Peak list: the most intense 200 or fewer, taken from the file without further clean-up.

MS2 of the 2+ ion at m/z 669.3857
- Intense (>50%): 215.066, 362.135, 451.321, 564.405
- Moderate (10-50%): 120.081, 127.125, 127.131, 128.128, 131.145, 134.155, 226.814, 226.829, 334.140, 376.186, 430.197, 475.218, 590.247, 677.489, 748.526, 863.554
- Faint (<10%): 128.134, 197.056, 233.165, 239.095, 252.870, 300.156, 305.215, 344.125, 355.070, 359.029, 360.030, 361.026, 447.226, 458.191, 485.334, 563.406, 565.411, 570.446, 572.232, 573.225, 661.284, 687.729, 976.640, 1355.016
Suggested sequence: TPEFDAILK[TMTpro] - 0.99
Theoretical neutral mass: 1336.7563 Da; Mass error: +0.4 ppm; Share of listed intensity explained: 57%; Cleavages seen: 5 of 8; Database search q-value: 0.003; Stretches of unproven order: T1-F4
Ions assigned: 451.321 -> y1, 564.405 -> y2, 677.489 -> y3, 748.526 -> y4, 863.554 -> y5, 475.218 -> b4, 590.247 -> b5, 661.284 -> b6, 572.232 -> b5-H2O, 300.156 -> a3, 447.226 -> a4, 334.140 -> internal-FDA, 120.081 -> Imm-F, 305.215 -> tag ion, 127.125 -> reporter, 127.131 -> reporter, 128.128 -> reporter, 128.134 -> reporter, 131.145 -> reporter, 134.155 -> reporter, 565.411 -> y2 M+1

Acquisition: The proteins were cleaved with trypsin. The mass spectrometer used for acquisition was Orbitrap Fusion Lumos.